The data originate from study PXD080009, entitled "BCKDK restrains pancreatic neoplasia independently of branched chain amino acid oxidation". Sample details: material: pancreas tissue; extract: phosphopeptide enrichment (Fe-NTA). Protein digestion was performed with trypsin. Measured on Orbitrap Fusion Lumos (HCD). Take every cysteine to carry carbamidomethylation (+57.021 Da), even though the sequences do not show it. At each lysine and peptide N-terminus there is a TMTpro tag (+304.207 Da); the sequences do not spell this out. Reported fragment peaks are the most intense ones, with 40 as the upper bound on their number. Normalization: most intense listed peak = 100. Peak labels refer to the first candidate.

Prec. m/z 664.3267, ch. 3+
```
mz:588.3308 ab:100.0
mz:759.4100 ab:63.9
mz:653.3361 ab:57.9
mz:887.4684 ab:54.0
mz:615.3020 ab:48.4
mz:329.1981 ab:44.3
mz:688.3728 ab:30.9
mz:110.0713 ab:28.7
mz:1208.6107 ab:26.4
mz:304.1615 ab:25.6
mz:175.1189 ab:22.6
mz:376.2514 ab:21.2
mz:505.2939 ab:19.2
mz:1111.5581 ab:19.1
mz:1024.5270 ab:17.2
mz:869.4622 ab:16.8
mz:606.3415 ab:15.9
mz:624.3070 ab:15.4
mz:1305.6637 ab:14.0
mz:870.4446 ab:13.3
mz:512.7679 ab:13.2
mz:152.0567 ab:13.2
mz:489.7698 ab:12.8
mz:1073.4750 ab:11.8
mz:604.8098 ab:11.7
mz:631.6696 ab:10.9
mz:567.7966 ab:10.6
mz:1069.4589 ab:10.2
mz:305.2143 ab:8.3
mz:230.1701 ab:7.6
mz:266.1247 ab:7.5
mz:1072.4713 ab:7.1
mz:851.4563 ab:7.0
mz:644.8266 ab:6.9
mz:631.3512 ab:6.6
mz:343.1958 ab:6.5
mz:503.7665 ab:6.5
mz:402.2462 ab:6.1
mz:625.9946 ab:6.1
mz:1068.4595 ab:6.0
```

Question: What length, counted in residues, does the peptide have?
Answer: Its length is 15 residues.

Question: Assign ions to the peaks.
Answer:
- y1 +R, 175.1189
- y3 +LN, 402.2462
- y5 +TQ, 631.3512
- y6 +G, 688.3728
- y7 +A, 759.4100
- y8 +Q, 887.4684
- y9 +H, 1024.5270
- y9++, 512.7679
- y10 +S, 1111.5581
- y11 +P, 1208.6107
- y11++, 604.8098
- y12 +P, 1305.6637
- y12++, 653.3361
- b1 +A, 376.2514
- b2 +E, 505.2939
- y8-NH3, 870.4446
- y12-NH3++, 644.8266
- b3-H3PO4, 588.3308
- b6-H3PO4, 869.4622
- b7-H3PO4++, 503.7665
- b8-H3PO4++, 567.7966
- parent-H3PO4+++, 631.6696
- internal HQ, 266.1247
- internal TQL, 343.1958
- immonium H, 110.0713
- tag ion, 305.2143

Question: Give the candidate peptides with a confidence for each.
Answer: AET(+79.97)PPSHQAGTQLNR (prob. 99%)

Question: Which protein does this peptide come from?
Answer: Trinucleotide repeat-containing gene 6C protein (Tnrc6c, Q3UHC0), residues 774 to 788.

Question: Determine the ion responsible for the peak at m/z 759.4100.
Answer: The ion y7 accounts for m/z 759.4100: the last 7 residues (AGTQLNR), charge 1+.

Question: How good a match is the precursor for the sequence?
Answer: Using the theoretical m/z of 664.3271, one obtains an error of -0.6 ppm.